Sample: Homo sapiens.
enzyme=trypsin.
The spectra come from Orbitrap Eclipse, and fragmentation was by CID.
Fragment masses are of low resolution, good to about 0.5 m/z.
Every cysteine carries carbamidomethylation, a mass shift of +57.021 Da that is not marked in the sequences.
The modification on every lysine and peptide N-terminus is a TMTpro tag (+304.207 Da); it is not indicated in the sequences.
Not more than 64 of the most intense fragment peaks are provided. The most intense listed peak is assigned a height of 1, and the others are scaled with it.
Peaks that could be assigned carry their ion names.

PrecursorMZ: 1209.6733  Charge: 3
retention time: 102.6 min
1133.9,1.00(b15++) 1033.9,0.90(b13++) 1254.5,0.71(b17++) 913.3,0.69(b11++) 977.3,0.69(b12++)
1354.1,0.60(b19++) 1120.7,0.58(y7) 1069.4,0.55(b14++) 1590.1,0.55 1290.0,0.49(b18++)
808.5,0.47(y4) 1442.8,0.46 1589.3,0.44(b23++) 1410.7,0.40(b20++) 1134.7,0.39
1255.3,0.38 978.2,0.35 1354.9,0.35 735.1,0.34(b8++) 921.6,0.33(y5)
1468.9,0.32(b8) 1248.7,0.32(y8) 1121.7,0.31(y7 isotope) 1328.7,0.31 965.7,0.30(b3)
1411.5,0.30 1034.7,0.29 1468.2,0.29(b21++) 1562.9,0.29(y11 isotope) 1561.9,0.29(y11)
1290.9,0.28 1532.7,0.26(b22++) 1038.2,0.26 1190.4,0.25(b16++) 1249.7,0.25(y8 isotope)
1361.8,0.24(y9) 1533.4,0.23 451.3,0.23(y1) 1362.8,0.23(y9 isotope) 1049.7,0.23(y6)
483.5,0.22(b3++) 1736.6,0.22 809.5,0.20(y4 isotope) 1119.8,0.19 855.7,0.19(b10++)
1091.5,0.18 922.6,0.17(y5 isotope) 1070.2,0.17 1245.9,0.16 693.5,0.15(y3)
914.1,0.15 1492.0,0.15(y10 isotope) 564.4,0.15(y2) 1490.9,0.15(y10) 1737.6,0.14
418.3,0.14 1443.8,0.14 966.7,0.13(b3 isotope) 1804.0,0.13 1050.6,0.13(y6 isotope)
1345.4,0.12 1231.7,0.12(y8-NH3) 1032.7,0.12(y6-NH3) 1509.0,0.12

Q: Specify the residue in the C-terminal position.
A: Lysine (K).

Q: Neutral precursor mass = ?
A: 3625.998 Da, obtained as 3 × (m/z − 1.00728).

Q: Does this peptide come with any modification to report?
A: No reportable modification.

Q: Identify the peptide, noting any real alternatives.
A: {"KLDGETTDLQDQIAELQAQIDELK": 0.99}

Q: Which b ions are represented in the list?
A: b3, b8, b10, b11, b12, b13, b14, b15, b16, b17, b18, b19, b20, b21, b22 and b23.

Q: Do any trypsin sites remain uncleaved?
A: 1 missed, following K1.